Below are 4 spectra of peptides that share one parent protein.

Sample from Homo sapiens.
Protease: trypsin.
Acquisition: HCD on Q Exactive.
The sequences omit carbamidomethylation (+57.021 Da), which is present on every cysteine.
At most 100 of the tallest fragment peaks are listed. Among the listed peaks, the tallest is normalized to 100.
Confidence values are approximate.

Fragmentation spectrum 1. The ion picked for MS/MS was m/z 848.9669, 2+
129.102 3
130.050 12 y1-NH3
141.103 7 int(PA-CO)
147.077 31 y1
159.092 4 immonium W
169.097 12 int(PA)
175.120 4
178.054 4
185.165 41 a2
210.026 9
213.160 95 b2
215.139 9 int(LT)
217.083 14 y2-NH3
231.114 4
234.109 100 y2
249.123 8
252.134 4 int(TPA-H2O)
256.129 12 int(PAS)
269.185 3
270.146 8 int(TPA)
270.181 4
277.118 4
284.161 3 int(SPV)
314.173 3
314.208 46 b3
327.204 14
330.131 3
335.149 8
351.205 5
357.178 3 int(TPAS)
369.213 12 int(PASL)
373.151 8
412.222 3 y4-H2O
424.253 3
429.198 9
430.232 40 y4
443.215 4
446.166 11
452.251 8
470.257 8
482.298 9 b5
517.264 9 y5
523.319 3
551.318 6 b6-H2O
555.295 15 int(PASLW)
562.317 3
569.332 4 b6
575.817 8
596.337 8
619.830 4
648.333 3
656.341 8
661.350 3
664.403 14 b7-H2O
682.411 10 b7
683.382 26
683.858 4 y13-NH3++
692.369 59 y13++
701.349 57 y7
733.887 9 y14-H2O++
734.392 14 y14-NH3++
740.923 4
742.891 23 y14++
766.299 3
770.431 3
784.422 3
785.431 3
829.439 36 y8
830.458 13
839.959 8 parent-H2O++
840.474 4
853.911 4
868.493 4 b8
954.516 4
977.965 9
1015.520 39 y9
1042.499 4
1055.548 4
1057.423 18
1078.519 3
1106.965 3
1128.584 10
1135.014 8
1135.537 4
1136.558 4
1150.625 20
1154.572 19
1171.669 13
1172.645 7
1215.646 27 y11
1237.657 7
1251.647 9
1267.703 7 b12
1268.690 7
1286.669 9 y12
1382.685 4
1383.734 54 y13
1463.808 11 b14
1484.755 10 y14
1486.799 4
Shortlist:
#1 VLTPASLWKPSSPVSQ (0.99)

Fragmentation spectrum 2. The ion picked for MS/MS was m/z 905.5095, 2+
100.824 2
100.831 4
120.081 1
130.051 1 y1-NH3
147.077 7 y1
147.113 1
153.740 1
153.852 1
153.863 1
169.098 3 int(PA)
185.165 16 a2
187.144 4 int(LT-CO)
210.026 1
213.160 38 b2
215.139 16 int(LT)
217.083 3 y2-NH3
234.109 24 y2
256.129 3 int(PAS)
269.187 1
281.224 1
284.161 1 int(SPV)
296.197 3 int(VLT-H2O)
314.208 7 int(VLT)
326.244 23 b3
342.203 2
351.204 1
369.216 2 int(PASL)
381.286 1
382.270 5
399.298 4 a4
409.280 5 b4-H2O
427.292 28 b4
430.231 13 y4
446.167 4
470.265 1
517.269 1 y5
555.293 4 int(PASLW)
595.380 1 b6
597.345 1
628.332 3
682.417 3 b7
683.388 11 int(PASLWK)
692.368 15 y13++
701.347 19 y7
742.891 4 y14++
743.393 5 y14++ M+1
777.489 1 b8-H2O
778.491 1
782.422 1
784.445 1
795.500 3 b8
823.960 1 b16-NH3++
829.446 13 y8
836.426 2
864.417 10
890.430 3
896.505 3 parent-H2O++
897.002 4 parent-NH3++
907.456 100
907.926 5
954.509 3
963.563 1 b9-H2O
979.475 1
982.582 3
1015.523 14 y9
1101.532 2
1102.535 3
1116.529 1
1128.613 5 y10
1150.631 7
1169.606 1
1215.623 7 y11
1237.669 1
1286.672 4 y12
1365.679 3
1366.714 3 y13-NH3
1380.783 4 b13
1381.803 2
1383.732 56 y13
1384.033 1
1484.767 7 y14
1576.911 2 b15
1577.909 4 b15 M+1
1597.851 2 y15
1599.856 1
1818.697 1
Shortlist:
#1 LVLTPASLWKPSSPVSQ (0.99)

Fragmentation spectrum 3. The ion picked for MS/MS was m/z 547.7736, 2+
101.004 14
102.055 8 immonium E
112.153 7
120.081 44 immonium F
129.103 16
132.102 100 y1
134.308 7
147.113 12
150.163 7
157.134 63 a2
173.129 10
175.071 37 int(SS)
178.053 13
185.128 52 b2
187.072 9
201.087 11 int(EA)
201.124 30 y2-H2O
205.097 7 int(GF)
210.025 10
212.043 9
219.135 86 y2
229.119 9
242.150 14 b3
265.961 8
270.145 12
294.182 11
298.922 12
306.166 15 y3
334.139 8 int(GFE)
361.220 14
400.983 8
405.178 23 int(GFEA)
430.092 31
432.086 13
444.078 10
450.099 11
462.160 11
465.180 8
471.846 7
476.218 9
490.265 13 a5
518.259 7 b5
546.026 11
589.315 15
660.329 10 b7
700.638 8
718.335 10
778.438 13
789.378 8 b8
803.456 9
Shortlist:
#1 ALGFEAAESSL (0.99)

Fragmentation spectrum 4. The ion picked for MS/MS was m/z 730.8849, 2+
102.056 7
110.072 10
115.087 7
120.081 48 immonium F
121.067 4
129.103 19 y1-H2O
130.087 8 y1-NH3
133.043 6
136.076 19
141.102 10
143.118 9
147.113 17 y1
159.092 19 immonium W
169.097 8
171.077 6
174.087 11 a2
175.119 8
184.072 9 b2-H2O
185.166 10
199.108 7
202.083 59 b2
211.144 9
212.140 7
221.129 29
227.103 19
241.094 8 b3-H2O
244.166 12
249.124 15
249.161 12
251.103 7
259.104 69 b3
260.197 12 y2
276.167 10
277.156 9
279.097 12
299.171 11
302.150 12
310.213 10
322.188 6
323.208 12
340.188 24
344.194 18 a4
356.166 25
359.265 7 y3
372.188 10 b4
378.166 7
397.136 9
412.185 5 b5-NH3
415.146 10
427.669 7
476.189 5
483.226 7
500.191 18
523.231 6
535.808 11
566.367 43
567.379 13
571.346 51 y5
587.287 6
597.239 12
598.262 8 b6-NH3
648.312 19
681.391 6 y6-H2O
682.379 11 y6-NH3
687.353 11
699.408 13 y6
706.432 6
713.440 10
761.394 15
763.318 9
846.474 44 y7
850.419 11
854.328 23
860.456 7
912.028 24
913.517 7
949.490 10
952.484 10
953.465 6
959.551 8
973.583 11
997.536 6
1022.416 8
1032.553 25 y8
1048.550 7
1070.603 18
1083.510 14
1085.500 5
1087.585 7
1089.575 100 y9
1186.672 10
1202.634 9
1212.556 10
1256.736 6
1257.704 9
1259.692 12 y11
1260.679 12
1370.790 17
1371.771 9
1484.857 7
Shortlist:
#1 NSGIGWFQPDVLK (0.99)

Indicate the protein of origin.
BPI fold-containing family B member 1 (BPIFB1, Q8TDL5).

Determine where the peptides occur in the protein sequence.
NSGIGWFQPDVLK (411-423), ALGFEAAESSL (453-463), LVLTPASLWKPSSPVSQ (468-484), VLTPASLWKPSSPVSQ (469-484).

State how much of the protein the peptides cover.
Covered residues: 41/484 (8%).